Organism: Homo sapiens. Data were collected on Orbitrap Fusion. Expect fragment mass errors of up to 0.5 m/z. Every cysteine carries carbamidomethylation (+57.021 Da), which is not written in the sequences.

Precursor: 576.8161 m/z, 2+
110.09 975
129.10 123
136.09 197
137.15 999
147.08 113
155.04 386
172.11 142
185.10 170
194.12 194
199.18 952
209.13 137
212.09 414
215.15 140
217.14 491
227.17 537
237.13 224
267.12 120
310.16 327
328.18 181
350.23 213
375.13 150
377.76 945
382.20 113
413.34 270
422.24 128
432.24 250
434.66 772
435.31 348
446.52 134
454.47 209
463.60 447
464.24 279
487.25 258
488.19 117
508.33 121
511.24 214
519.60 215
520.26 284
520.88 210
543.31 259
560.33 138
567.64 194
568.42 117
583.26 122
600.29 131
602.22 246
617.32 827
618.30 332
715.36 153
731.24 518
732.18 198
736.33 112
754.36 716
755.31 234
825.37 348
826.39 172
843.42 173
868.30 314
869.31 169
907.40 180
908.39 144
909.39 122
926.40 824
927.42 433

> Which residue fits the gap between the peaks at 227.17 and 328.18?
Observed difference: 101.01. Matching residue: threonine (T). Residue mass: 101.05.

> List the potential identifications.
LLTAHGQGYGK(+8.01)
Conf.: 0.99

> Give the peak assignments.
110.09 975 imm(H)
129.10 123 unknown
136.09 197 imm(Y)
137.15 999 y1-H2O
147.08 113 unknown
155.04 386 y1
172.11 142 unknown
185.10 170 unknown
194.12 194 y2-H2O
199.18 952 a2
209.13 137 b2-H2O
212.09 414 y2
215.15 140 unknown
217.14 491 unknown
227.17 537 b2
237.13 224 unknown
267.12 120 unknown
310.16 327 b3-H2O
328.18 181 b3
350.23 213 unknown
375.13 150 y3
377.76 945 y7²⁺
382.20 113 unknown
413.34 270 y8²⁺
422.24 128 unknown
432.24 250 y4
434.66 772 unknown
435.31 348 unknown
446.52 134 unknown
454.47 209 unknown
463.60 447 y9²⁺
464.24 279 unknown
487.25 258 unknown
488.19 117 unknown
508.33 121 a5
511.24 214 unknown
519.60 215 unknown
520.26 284 y10²⁺
520.88 210 unknown
543.31 259 unknown
560.33 138 y5
567.64 194 precursor-H2O²⁺
568.42 117 unknown
583.26 122 unknown
600.29 131 y6-NH3
602.22 246 unknown
617.32 827 y6
618.30 332 y6 isotope
715.36 153 unknown
731.24 518 unknown
732.18 198 unknown
736.33 112 unknown
754.36 716 y7
755.31 234 y7 isotope
825.37 348 y8
826.39 172 y8 isotope
843.42 173 unknown
868.30 314 unknown
869.31 169 unknown
907.40 180 unknown
908.39 144 unknown
909.39 122 unknown
926.40 824 y9
927.42 433 y9 isotope

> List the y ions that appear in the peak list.
y1, y2, y3, y4, y5, y6, y7, y8, y9 and y10.